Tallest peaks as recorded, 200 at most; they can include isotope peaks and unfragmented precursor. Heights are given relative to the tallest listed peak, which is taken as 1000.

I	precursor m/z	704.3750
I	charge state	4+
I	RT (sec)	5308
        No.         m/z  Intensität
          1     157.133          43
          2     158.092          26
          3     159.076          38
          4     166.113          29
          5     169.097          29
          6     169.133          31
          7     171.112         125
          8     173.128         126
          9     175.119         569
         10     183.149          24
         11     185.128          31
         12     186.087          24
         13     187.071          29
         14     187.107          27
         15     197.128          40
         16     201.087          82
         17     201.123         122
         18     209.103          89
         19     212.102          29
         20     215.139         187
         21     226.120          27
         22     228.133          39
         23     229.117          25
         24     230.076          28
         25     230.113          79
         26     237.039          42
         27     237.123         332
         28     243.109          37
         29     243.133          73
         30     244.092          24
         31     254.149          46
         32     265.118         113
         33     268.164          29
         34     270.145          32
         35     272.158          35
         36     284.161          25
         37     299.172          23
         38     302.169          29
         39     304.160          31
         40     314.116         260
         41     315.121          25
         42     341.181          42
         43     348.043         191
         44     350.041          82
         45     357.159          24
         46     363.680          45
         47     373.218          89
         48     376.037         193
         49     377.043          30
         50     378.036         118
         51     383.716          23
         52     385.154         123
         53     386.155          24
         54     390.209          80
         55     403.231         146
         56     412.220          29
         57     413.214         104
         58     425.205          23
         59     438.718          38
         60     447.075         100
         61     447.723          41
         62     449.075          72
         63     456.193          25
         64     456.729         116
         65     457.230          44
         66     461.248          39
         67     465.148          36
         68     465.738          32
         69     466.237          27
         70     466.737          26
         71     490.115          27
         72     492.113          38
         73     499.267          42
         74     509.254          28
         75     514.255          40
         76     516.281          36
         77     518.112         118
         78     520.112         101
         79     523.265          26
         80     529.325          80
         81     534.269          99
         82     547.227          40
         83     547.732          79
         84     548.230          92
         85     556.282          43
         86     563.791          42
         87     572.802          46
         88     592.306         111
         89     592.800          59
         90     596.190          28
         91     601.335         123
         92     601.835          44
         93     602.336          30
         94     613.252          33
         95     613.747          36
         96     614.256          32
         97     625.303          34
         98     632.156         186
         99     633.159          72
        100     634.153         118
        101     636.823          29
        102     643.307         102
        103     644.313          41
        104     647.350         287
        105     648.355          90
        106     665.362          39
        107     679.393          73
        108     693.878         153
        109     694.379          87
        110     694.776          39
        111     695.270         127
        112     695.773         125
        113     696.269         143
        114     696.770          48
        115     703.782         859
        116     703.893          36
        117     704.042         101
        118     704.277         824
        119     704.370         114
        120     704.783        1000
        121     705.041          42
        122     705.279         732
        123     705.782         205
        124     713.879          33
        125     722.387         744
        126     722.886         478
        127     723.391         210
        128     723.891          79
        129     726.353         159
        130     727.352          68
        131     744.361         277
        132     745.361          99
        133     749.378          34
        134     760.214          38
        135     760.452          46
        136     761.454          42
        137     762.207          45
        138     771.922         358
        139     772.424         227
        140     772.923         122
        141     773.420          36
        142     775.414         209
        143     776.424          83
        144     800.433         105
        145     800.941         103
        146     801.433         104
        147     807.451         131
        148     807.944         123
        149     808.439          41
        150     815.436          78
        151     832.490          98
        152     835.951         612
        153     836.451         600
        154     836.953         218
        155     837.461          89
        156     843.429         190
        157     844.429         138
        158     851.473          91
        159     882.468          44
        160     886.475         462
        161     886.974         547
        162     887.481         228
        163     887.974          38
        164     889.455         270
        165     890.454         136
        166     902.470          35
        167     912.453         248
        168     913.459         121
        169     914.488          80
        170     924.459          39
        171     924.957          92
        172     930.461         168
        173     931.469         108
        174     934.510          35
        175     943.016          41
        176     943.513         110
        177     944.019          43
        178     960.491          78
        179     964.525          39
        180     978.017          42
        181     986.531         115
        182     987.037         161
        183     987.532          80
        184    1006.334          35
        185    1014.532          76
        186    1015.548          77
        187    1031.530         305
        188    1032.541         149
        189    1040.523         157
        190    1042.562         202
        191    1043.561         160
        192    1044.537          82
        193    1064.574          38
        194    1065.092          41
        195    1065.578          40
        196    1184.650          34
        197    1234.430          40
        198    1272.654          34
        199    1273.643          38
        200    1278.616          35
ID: RVAGDGSTVSLTGAVGGQGIYPIERPTR, 0.99
Mods: none
Chemical formula: C120H200N38O40
Calculated mass: 2813.4784 Da
Precursor error: -2.7 ppm
Share of listed intensity explained: 46%
Cleavages seen: 15 of 27
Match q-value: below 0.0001
Marked peaks: {"158.092": "y1-NH3", "159.076": "int(TG)", "169.097": "int(VS-H2O)", "171.112": "int(VA)", "173.128": "int(TV-CO)", "175.119": "y1", "186.087": "int(GQ)", "187.107": "int(VS)", "197.128": "int(LT-H2O)", "201.123": "int(TV)", "212.102": "int(TGA-H2O)", "215.139": "int(LT)", "228.133": "int(VAG)", "230.076": "int(GDG)", "230.113": "int(TGA)", "243.109": "int(GGQ)", "243.133": "int(IE)", "244.092": "int(AGD)", "254.149": "int(LTG-H2O)", "272.158": "int(LTG)", "284.161": "int(SLT-H2O)", "299.172": "int(QGI)", "302.169": "int(SLT)", "363.680": "b8-H2O++", "373.218": "y3", "413.214": "b9-H2O++", "456.729": "b10-H2O++", "457.230": "b10-H2O++ iso1", "465.738": "b10++", "466.237": "b10++ iso1", "466.737": "b10++ iso2", "516.281": "y8++", "529.325": "y4", "556.282": "b6", "563.791": "b12-H2O++", "572.802": "b12++", "592.306": "b13-H2O++", "592.800": "b13-NH3++", "601.335": "y10++", "601.835": "y10++ iso1", "602.336": "y10++ iso2", "625.303": "b7-H2O", "636.823": "b14++", "665.362": "y11++", "693.878": "y12++", "694.379": "y12++ iso1", "713.879": "y13-NH3++", "722.387": "y13++", "722.886": "y13++ iso1", "723.391": "y13++ iso2", "723.891": "y13++ iso3", "726.353": "b8-H2O", "727.352": "b8-H2O iso1", "744.361": "b8", "745.361": "b8 iso1", "771.922": "y14++", "772.424": "y14++ iso1", "772.923": "y14++ iso2", "773.420": "y14++ iso3", "815.436": "a9", "835.951": "y16++", "836.451": "y16++ iso1", "836.953": "y16++ iso2", "837.461": "y16++ iso3", "843.429": "b9", "844.429": "b9 iso1", "851.473": "y7-NH3", "886.475": "y17++", "886.974": "y17++ iso1", "887.481": "y17++ iso2", "902.470": "a10", "912.453": "b10-H2O", "913.459": "b10-H2O iso1", "930.461": "b10", "931.469": "b10 iso1", "934.510": "y18-NH3++", "943.016": "y18++", "978.017": "y19-NH3++", "986.531": "y19++", "987.037": "y19++ iso1", "987.532": "y19++ iso2", "1014.532": "y8-NH3", "1184.650": "y10-NH3", "1272.654": "b14"}

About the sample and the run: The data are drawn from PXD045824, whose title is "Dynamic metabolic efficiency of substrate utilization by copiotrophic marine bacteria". Species listed for the study: Alteromonas macleodii and Ruegeria pomeroyi DSS-3. Sample conditions: strain: DSS-3; material: cells; medium: acetate. Protease used: trypsin. Instrument | Orbitrap Fusion.